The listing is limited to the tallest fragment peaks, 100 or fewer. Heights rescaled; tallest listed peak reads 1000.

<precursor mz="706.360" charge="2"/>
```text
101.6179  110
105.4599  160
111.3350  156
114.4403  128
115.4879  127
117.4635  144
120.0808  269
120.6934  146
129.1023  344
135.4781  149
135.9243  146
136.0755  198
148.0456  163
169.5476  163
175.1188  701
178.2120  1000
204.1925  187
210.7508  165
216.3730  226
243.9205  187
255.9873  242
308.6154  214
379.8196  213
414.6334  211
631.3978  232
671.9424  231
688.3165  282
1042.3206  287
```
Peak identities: none
Match: unassigned
Precursor neutral mass: 1410.705 Da

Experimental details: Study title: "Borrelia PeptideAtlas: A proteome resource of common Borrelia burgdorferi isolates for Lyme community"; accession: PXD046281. Sample species: Borreliella burgdorferi. The sample: run type: fraction series; strain: B31-5A4; extract: total proteome, high pH reversed-phase fractionation; fraction: fraction 2.